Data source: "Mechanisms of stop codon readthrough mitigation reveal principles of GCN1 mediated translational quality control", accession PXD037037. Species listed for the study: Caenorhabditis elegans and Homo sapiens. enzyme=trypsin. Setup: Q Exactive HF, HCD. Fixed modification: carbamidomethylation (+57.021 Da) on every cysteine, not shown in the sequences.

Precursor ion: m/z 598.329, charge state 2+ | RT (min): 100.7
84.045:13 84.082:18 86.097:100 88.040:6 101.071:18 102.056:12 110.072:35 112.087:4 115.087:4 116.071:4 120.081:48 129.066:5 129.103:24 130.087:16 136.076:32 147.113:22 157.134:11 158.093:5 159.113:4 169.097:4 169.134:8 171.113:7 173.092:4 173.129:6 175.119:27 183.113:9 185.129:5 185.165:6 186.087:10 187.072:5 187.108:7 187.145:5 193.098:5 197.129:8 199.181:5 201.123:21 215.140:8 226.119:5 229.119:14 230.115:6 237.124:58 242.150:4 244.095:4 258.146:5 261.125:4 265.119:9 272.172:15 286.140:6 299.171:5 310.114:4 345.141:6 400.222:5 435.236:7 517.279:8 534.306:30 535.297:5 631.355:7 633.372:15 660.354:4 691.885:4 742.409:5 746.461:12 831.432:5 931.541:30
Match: TYGQLVPYVR 0.99
PTMs: none
Chemical formula: C56H86N14O15
Matched intensity: 45%
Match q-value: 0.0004
Protein: Fibronectin type-III domain-containing protein (let-805, Q9UB28)
Residues: 947-956
Species: Caenorhabditis elegans
Neutral mass: 1194.643 Da
Residues the ladder does not order: T1-Y2, G3-Q4, P7-V9
Annotated peaks:
84.045 13 imm(Q-NH3)
84.082 18 unassigned
86.097 100 imm(L/I)
88.040 6 unassigned
101.071 18 imm(Q)
102.056 12 unassigned
110.072 35 unassigned
112.087 4 imm(R-NH3)
115.087 4 unassigned
116.071 4 unassigned
120.081 48 unassigned
129.066 5 unassigned
129.103 24 unassigned
130.087 16 unassigned
136.076 32 imm(Y)
147.113 22 unassigned
157.134 11 unassigned
158.093 5 y1-NH3
159.113 4 unassigned
169.097 4 unassigned
169.134 8 unassigned
171.113 7 unassigned
173.092 4 unassigned
173.129 6 unassigned
175.119 27 y1
183.113 9 unassigned
185.129 5 unassigned
185.165 6 unassigned
186.087 10 unassigned
187.072 5 unassigned
187.108 7 unassigned
187.145 5 unassigned
193.098 5 unassigned
197.129 8 unassigned
199.181 5 unassigned
201.123 21 unassigned
215.140 8 unassigned
226.119 5 unassigned
229.119 14 unassigned
230.115 6 unassigned
237.124 58 a2
242.150 4 unassigned
244.095 4 unassigned
258.146 5 unassigned
261.125 4 unassigned
265.119 9 b2
272.172 15 unassigned
286.140 6 unassigned
299.171 5 GQL internal
310.114 4 unassigned
345.141 6 unassigned
400.222 5 unassigned
435.236 7 unassigned
517.279 8 y4-NH3
534.306 30 y4
535.297 5 unassigned
631.355 7 unassigned
633.372 15 y5
660.354 4 unassigned
691.885 4 unassigned
742.409 5 unassigned
746.461 12 y6
831.432 5 unassigned
931.541 30 y8